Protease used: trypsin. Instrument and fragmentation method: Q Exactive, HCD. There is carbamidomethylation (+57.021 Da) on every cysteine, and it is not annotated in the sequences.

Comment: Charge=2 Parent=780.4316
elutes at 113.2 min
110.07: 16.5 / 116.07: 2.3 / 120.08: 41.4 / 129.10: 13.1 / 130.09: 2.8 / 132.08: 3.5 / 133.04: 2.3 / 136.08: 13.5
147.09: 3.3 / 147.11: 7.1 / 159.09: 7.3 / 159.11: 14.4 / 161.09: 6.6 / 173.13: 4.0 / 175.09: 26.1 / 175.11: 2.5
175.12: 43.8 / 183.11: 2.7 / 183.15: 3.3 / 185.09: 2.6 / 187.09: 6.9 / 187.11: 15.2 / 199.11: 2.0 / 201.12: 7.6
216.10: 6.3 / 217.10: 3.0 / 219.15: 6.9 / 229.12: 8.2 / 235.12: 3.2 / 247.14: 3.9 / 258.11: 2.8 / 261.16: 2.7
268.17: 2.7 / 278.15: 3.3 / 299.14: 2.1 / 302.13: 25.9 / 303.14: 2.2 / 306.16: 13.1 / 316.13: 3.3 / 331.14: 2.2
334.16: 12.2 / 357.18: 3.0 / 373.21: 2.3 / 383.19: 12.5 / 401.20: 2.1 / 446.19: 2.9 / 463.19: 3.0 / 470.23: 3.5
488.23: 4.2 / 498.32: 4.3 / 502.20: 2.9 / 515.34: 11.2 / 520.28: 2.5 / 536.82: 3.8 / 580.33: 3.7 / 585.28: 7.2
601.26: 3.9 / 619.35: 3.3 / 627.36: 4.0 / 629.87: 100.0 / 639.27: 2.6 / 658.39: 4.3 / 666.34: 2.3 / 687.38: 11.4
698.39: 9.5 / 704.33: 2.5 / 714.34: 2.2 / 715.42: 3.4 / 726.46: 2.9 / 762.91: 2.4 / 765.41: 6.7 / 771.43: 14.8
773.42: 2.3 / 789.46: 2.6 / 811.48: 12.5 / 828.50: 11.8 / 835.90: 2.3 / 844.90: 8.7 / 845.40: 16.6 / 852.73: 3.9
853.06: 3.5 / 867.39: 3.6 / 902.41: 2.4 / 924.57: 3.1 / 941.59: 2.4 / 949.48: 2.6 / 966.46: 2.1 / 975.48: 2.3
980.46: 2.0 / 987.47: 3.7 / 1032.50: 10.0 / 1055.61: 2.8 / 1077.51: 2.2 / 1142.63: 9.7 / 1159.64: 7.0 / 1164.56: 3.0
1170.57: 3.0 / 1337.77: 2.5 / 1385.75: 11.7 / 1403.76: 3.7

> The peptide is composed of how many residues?
The peptide has 14 residues.

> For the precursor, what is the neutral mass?
From (m/z − 1.00728) × 2 we get 1558.849 Da.

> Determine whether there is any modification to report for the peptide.
Negative.

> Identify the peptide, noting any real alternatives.
SVDVSMILAEAIRR
ID confidence: almost certain, 99%

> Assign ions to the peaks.
629.87  y11++
175.12  y1
302.13  b3
187.11  b2
771.43  p-H2O++
159.11  a2
811.48  y7-NH3
383.19  b4-H2O
828.50  y7
1385.75  b13
687.38  y12++
515.34  y4
1142.63  y10-NH3
698.39  y6-NH3
498.32  y4-NH3
488.23  b5
627.36  y5-NH3
601.26  b6-H2O
536.82  y9++
580.33  y10++
470.23  b5-H2O
715.42  y6
924.57  y8-NH3
1055.61  y9-NH3
941.59  y8
373.21  a4
714.34  b7-H2O
401.20  b4

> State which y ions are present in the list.
y1, y4, y6, y7, y8, y9, y10, y11 and y12.

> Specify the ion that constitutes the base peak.
m/z 629.87 is labelled y11++, which refers to the last 11 residues (VSMILAEAIRR), charge 2+.

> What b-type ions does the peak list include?
b2, b3, b4, b5 and b13.